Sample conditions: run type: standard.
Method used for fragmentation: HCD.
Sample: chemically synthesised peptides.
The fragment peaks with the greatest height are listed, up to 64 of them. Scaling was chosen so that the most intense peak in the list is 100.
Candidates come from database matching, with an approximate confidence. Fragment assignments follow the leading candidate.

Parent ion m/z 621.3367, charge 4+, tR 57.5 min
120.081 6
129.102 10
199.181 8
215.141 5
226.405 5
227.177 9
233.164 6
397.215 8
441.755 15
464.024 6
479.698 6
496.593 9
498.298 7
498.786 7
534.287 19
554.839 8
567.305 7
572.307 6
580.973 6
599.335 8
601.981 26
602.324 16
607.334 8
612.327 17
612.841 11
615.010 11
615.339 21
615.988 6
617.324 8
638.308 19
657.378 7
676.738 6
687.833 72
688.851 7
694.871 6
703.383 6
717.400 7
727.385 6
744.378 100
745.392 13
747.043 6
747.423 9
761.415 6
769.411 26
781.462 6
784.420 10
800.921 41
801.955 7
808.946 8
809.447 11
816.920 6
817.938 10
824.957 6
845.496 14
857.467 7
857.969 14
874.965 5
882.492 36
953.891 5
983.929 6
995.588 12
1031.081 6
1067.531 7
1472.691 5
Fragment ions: 120.081 imm(F) | 129.102 y_1-H2O | 199.181 LI-CO internal | 227.177 LI internal | 397.215 y_6-H2O 2+ | 496.593 y_12 3+ | 534.287 y_13 3+ | 638.308 y_10 2+ | 687.833 y_11 2+ | 744.378 y_12 2+ | 769.411 b_8 | 800.921 y_13 2+ | 857.467 y_14 2+ | 857.969 y_14 2+ isotope | 882.492 b_9 | 995.588 b_10
Sequence: TPGSLIAEIILVDDFSEREHLK
Match probability: 60%